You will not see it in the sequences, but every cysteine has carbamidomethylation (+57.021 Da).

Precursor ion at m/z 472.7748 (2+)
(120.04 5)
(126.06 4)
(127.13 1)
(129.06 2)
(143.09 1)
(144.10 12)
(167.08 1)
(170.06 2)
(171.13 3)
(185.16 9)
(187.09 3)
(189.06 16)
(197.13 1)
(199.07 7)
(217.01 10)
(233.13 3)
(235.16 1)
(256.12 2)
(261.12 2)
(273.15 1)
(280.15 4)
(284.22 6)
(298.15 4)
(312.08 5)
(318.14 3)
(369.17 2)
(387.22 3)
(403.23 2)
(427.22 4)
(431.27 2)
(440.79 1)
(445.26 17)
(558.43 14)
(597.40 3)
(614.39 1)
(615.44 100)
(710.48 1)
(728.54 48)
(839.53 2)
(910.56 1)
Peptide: DTLGLFLR[Label:13C(6)15N(4)], 99%
Mods: a heavy SILAC label on R8
Precursor mass error: -1.7 ppm
Explained intensity: 79%
From protein: U5 small nuclear ribonucleoprotein 200 kDa helicase (SNRNP200, O75643)
Residues: 746-753
Species: Homo sapiens
What each peak is: 120.04 imm. F | 185.16 y1 | 189.06 a2 | 199.07 b2-H2O | 217.01 b2 | 298.15 y2 | 312.08 b3-H2O | 369.17 b4-H2O | 387.22 b4 | 427.22 y3-H2O | 445.26 y3 | 558.43 y4 | 597.40 y5-H2O | 615.44 y5 | 728.54 y6

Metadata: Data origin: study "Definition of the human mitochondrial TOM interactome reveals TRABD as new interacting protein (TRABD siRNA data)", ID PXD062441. The sample under study is from Homo sapiens. SILAC-labelled HEK293 Flp-In T-REx cells, siRNA knockdown for 72 h, equal lysate amounts mixed, urea lysis, reduction/alkylation, tryptic in-solution digestion; Vanquish Neo UHPLC coupled to Orbitrap Ascend Tribrid. The sample: strain: HEK293 Flp-In T-REx; material: whole cell lysate; medium: SILAC DMEM high glucose with 10% dialyzed FBS; time: 72 h after siRNA transfection; silac mix: TRABD siRNA versus non-targeting siRNA. The peptides come from proteins digested with trypsin. How were the spectra acquired? On Orbitrap Ascend, using HCD. Fragment masses are of low resolution, good to about 0.5 m/z.